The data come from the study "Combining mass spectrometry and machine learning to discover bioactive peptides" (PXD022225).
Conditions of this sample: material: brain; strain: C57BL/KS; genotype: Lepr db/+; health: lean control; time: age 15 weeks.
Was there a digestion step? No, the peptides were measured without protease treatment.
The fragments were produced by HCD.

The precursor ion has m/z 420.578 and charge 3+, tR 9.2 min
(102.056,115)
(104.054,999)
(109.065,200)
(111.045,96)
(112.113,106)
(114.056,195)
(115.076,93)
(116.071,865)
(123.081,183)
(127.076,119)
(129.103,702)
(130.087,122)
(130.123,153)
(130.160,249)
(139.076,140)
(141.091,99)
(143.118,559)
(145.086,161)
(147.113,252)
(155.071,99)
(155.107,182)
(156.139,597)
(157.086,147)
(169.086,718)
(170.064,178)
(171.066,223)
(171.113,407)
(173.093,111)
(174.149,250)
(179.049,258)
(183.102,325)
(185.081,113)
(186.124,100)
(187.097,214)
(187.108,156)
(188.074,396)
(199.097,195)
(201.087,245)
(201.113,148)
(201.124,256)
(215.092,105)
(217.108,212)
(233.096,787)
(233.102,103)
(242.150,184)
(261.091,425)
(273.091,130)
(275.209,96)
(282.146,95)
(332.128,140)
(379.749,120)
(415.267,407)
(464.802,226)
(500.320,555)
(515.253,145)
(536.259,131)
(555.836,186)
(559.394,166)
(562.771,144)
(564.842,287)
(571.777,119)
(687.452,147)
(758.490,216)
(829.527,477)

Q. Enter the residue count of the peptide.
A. Residues: 12.

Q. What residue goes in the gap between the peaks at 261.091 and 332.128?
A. The gap equals 71.037 and corresponds to alanine (A), which has a residue mass of 71.037.

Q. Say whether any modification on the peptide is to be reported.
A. None.

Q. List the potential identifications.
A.
1. MEAVAAQGKVKK [99%]

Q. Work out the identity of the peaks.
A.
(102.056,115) [immonium E]
(104.054,999) [immonium M]
(109.065,200) [?]
(111.045,96) [?]
(112.113,106) [?]
(114.056,195) [?]
(115.076,93) [?]
(116.071,865) [?]
(123.081,183) [?]
(127.076,119) [?]
(129.103,702) [y1-H2O]
(130.087,122) [y1-NH3]
(130.123,153) [?]
(130.160,249) [?]
(139.076,140) [?]
(141.091,99) [?]
(143.118,559) [?]
(145.086,161) [?]
(147.113,252) [y1]
(155.071,99) [?]
(155.107,182) [?]
(156.139,597) [?]
(157.086,147) [?]
(169.086,718) [?]
(170.064,178) [?]
(171.066,223) [?]
(171.113,407) [?]
(173.093,111) [?]
(174.149,250) [?]
(179.049,258) [?]
(183.102,325) [?]
(185.081,113) [?]
(186.124,100) [?]
(187.097,214) [?]
(187.108,156) [?]
(188.074,396) [?]
(199.097,195) [?]
(201.087,245) [?]
(201.113,148) [?]
(201.124,256) [?]
(215.092,105) [?]
(217.108,212) [?]
(233.096,787) [a2]
(233.102,103) [?]
(242.150,184) [internal AVA]
(261.091,425) [b2]
(273.091,130) [?]
(275.209,96) [y2]
(282.146,95) [?]
(332.128,140) [b3]
(379.749,120) [y7++]
(415.267,407) [y8++]
(464.802,226) [y9++]
(500.320,555) [y10++]
(515.253,145) [?]
(536.259,131) [?]
(555.836,186) [y11-H2O++]
(559.394,166) [y5]
(562.771,144) [?]
(564.842,287) [y11++]
(571.777,119) [?]
(687.452,147) [y6]
(758.490,216) [y7]
(829.527,477) [y8]